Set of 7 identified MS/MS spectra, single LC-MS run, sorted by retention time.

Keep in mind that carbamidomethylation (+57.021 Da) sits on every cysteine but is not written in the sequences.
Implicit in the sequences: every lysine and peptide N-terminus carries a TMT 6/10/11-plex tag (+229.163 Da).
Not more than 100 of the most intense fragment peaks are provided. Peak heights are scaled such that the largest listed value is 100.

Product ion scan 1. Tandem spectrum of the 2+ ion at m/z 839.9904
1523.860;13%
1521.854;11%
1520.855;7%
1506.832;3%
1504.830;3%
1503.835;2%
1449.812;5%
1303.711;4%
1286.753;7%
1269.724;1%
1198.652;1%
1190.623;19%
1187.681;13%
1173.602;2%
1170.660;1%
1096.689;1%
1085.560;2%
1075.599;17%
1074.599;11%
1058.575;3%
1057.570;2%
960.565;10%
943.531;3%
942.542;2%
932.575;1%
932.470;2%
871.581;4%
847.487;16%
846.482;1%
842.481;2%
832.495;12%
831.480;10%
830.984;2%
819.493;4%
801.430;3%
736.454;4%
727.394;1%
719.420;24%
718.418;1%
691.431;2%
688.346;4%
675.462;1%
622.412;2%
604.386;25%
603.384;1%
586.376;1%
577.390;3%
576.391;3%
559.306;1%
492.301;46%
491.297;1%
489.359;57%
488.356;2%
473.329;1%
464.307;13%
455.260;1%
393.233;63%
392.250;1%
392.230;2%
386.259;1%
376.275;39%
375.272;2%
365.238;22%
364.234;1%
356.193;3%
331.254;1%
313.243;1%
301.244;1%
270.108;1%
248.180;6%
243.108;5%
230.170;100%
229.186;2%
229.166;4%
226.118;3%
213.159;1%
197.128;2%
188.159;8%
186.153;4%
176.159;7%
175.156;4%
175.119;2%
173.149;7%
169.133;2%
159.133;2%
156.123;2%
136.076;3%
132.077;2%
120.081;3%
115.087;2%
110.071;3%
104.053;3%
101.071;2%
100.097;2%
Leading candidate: YVLNQIDDIK - near certain
Matched intensity: 72%
Marked peaks: 101.07 [Q immonium]; 136.08 [Y immonium]; 213.16 [int VL]; 230.17 [whole tag]; 243.11 [int NQ]; 356.19 [int LNQ]; 365.24 [a1]; 376.28 [y1]; 393.23 [b1]; 455.26 [int VLNQ]; 464.31 [a2]; 489.36 [y2]; 492.30 [b2]; 577.39 [a3]; 586.38 [y3-18]; 604.39 [y3]; 819.49 [a5]; 830.98 [precursor-18(2+)]; 831.48 [precursor-17(2+)]; 832.50 [y5]; 847.49 [b5]; 932.58 [a6]; 960.57 [b6]; 1058.58 [b7-17]; 1074.60 [y7]; 1075.60 [b7]; 1170.66 [y8-17]; 1173.60 [b8-17]; 1187.68 [y8]; 1190.62 [b8]; 1269.72 [y9-17]; 1286.75 [y9]; 1303.71 [b9]

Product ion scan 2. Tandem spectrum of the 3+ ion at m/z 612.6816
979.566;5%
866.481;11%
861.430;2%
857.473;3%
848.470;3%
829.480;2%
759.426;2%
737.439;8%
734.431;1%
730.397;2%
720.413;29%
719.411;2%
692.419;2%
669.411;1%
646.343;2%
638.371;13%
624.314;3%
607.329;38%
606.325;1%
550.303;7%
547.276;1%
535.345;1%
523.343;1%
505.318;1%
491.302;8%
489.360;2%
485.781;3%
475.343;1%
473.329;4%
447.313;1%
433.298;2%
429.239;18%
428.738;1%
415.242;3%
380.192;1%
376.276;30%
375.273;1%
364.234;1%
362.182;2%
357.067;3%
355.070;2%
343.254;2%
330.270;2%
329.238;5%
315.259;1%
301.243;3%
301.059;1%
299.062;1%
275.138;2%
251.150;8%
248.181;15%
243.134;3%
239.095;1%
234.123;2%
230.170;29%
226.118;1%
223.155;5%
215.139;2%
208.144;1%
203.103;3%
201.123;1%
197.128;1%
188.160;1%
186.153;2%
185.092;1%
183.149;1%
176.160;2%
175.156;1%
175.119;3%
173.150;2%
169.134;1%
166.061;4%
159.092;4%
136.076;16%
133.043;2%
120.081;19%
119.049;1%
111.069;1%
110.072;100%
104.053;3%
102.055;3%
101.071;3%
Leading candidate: VYDIHIEVFDK - near certain
Matched intensity: 77%
Marked peaks: 102.06 [E immonium]; 110.07 [H immonium]; 120.08 [F immonium]; 136.08 [Y immonium]; 215.14 [int IE-28]; 223.16 [int IH-28]; 230.17 [whole tag]; 243.13 [int IE]; 251.15 [int IH]; 301.24 [a1]; 329.24 [b1]; 362.18 [int HIE-18]; 364.23 [int IHI]; 376.28 [y1]; 380.19 [int HIE]; 429.24 [b5(2+)]; 485.78 [b6(2+)]; 491.30 [y2]; 550.30 [b7(2+)]; 607.33 [b3]; 638.37 [y3]; 692.42 [a4]; 720.41 [b4]; 737.44 [y4]; 829.48 [a5]; 848.47 [y5-18]; 857.47 [b5]; 866.48 [y5]; 979.57 [y6]

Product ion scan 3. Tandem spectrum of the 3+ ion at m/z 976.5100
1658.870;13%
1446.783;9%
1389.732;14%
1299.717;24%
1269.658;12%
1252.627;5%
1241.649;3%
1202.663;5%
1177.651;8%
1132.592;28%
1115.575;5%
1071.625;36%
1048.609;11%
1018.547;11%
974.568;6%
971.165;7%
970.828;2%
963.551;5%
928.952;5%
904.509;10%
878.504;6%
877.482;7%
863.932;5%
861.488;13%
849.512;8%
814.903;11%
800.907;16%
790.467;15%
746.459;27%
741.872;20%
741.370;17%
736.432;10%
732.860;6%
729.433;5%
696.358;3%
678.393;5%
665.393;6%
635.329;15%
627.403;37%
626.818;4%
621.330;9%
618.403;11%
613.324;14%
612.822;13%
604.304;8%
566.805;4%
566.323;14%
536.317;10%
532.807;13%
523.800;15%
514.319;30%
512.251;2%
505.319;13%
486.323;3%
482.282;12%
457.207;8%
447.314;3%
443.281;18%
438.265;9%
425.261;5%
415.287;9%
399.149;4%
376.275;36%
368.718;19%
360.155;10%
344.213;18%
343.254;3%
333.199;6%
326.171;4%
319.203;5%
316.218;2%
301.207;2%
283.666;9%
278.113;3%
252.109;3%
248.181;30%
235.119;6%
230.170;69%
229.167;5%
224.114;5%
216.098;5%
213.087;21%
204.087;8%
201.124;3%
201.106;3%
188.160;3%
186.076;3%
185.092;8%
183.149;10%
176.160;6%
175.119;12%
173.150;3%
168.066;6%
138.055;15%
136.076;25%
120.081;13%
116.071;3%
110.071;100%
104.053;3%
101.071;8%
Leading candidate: NVALYNNNHPDFPMPIDQLEK - near certain
Matched intensity: 67%
Marked peaks: 101.07 [Q immonium]; 104.05 [M immonium]; 110.07 [H immonium]; 120.08 [F immonium]; 136.08 [Y immonium]; 185.09 [int PD-28]; 213.09 [int PD]; 224.11 [int NH-28]; 230.17 [whole tag]; 235.12 [int HP]; 252.11 [int NH]; 278.11 [int YN]; 316.22 [a1]; 326.17 [int PID]; 344.21 [b1]; 360.16 [int PDF]; 376.28 [y1]; 415.29 [a2]; 443.28 [b2]; 457.21 [int PDFP]; 486.32 [a3]; 505.32 [y2]; 514.32 [b3]; 536.32 [y7(2+)]; 618.40 [y3]; 626.82 [b9-17(2+)]; 627.40 [b4]; 635.33 [b9(2+)]; 696.36 [int PIDQLE]; 729.43 [y4-17]; 732.86 [b11-17(2+)]; 741.37 [b11(2+)]; 741.87 [b11(2+) iso1]; 746.46 [y4]; 790.47 [b5]; 814.90 [b12(2+)]; 861.49 [y5]; 904.51 [b6]; 928.95 [b14(2+)]; 970.83 [precursor-17(3+)]; 971.17 [precursor-17(3+) iso1]; 974.57 [y6]; 1018.55 [b7]; 1071.63 [y7]; 1115.58 [b8-17]; 1132.59 [b8]; 1202.66 [y8]; 1252.63 [b9-17]; 1269.66 [b9]; 1299.72 [y9]; 1446.78 [y10]; 1658.87 [y12]

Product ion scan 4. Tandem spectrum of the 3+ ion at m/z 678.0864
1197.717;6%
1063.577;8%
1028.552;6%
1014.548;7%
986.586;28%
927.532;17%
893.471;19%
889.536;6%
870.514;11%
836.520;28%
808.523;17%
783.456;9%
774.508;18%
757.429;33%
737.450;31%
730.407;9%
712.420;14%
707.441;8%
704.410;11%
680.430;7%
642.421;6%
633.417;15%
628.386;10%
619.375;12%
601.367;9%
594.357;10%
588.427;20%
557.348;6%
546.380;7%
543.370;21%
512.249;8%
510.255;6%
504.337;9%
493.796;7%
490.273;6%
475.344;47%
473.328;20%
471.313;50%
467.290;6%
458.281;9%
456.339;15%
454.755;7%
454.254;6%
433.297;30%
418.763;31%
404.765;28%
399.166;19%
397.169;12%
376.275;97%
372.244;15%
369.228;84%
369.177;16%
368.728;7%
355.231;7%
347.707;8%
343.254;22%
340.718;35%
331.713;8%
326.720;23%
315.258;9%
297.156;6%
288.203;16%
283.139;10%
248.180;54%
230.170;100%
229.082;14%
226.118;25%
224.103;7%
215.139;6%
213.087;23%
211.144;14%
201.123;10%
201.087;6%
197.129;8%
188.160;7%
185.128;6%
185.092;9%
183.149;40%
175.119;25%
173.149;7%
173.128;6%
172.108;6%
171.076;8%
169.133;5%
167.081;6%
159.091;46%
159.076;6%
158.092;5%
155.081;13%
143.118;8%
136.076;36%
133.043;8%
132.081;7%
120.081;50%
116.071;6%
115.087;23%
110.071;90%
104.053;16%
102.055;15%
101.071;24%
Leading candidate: LLSHGVPLPDWLVK - near certain
Matched intensity: 44%
Marked peaks: 110.07 [H immonium]; 159.09 [W immonium]; 230.17 [whole tag]; 315.26 [a1]; 331.71 [b4-18(2+)]; 340.72 [b4(2+)]; 343.25 [b1]; 369.23 [b5(2+)]; 376.28 [y1]; 399.17 [int PDW]; 418.76 [b6(2+)]; 456.34 [b2]; 458.28 [b7-18(2+)]; 467.29 [b7(2+)]; 475.34 [y2]; 493.80 [y6(2+)]; 512.25 [int LPDW]; 543.37 [b3]; 588.43 [y3]; 680.43 [b4]; 737.45 [b5]; 774.51 [y4]; 808.52 [a6]; 836.52 [b6]; 889.54 [y5]; 986.59 [y6]

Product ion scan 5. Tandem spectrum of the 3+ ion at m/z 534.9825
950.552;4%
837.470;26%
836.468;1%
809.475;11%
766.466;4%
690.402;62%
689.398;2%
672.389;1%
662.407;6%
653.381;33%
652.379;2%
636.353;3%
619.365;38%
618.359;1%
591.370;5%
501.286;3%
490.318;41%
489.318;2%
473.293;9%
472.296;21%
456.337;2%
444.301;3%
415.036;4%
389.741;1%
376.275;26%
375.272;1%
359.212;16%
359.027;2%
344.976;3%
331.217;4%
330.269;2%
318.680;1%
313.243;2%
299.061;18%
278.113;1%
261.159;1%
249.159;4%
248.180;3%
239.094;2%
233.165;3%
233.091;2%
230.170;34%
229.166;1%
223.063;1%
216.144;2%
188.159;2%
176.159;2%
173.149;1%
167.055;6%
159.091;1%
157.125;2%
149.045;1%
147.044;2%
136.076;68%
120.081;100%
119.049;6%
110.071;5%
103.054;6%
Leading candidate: ELFAFLYNK - near certain
Matched intensity: 85%
Marked peaks: 120.08 [F immonium]; 136.08 [Y immonium]; 230.17 [whole tag]; 233.17 [int LF-28]; 261.16 [int LF]; 278.11 [int YN]; 318.68 [y3-17(2+)]; 331.22 [a1]; 359.21 [b1]; 376.28 [y1]; 444.30 [a2]; 472.30 [b2]; 473.29 [y2-17]; 490.32 [y2]; 591.37 [a3]; 619.37 [b3]; 636.35 [y3-17]; 653.38 [y3]; 662.41 [a4]; 672.39 [b4-18]; 690.40 [b4]; 766.47 [y4]; 809.48 [a5]; 837.47 [b5]; 950.55 [b6]

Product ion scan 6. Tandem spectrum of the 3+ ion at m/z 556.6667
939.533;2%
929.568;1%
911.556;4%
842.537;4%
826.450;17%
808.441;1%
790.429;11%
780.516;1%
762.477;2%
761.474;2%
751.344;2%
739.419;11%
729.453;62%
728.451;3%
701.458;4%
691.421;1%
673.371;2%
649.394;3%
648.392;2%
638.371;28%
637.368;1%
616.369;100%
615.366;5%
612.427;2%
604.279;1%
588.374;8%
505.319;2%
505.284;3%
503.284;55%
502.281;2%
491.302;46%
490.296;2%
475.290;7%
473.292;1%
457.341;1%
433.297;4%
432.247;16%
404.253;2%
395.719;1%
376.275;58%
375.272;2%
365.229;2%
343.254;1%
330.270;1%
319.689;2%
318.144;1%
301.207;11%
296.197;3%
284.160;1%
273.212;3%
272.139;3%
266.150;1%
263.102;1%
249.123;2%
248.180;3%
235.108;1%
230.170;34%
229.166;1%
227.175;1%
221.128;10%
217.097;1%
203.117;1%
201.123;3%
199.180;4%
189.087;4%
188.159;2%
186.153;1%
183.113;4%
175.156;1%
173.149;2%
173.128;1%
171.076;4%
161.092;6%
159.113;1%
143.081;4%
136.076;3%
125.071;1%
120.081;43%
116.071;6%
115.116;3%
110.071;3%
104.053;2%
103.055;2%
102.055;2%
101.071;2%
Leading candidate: AMALLISTFDK - near certain
Matched intensity: 84%
Marked peaks: 104.05 [M immonium]; 120.08 [F immonium]; 161.09 [int ST-28]; 171.08 [int ST-18]; 173.13 [int IS-28]; 183.11 [int IS-18]; 189.09 [int ST]; 199.18 [int LL-28]; 201.12 [int IS]; 221.13 [int TF-28]; 227.18 [int LL]; 230.17 [whole tag]; 235.11 [int FD-28]; 249.12 [int TF]; 263.10 [int FD]; 273.21 [a1]; 301.21 [b1]; 319.69 [y3(2+)]; 376.28 [y1]; 404.25 [a2]; 432.25 [b2]; 473.29 [y2-18]; 475.29 [a3]; 491.30 [y2]; 503.28 [b3]; 588.37 [a4]; 616.37 [b4]; 638.37 [y3]; 701.46 [a5]; 729.45 [b5]; 739.42 [y4]; 808.44 [y5-18]; 826.45 [y5]; 842.54 [b6]; 911.56 [b7-18]; 929.57 [b7]; 939.53 [y6]

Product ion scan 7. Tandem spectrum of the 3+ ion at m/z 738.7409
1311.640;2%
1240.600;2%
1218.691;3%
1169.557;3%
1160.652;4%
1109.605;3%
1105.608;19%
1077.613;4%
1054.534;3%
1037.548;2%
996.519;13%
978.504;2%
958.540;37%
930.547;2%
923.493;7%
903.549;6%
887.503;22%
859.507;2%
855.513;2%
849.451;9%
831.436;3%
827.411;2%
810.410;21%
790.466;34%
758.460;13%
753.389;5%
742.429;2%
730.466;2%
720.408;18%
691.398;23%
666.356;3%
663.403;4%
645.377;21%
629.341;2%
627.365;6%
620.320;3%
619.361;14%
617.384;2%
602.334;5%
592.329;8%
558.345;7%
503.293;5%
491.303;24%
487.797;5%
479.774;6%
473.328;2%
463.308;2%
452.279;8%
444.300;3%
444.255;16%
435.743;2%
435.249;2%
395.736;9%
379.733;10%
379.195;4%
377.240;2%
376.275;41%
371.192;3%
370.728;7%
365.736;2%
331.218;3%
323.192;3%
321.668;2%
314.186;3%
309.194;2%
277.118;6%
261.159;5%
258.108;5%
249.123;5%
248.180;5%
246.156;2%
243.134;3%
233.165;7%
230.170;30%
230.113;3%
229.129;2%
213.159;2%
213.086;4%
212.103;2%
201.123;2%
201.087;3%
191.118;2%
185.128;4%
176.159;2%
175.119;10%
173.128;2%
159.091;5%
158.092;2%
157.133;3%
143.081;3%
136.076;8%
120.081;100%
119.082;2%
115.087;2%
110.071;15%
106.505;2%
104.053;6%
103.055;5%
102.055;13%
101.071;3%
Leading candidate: TLNSLEAFIFETQDK - near certain
Matched intensity: 59%
Marked peaks: 101.07 [Q immonium]; 102.06 [E immonium]; 120.08 [F immonium]; 173.13 [int SL-28]; 201.09 [int EA]; 201.12 [int SL]; 212.10 [int TQ-18]; 230.11 [int TQ]; 230.17 [whole tag]; 233.17 [int FI-28]; 243.13 [int LE]; 246.16 [y2(2+)]; 249.12 [int FE-28]; 261.16 [int FI]; 277.12 [int FE]; 331.22 [b1]; 376.28 [y1]; 444.30 [b2]; 491.30 [y2]; 558.35 [b3]; 602.33 [y3-17]; 617.38 [a4]; 619.36 [y3]; 620.32 [y8-17(2+)]; 627.37 [b4-18]; 645.38 [b4]; 720.41 [y4]; 730.47 [a5]; 758.46 [b5]; 831.44 [y5-18]; 849.45 [y5]; 859.51 [a6]; 887.50 [b6]; 930.55 [a7]; 958.54 [b7]; 978.50 [y6-18]; 996.52 [y6]; 1077.61 [a8]; 1105.61 [b8]; 1109.61 [y7]; 1218.69 [b9]

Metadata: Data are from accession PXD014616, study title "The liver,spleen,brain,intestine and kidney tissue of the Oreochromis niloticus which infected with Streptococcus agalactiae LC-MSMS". The sample was taken from Oreochromis niloticus niloticus. Nile tilapia were infected with a virulent Streptococcus agalactiae strain (HN016) or its attenuated passage-derived strain (YM001), alongside uninfected controls, to study how the pathogen causes acute meningitis. Host tissues were analysed by TMT-labelled quantitative proteomics with high-pH peptide fractionation. Recorded for this sample: fraction: 10. Digestion of the proteins employed trypsin. Fragmentation by HCD; spectra measured on Q Exactive.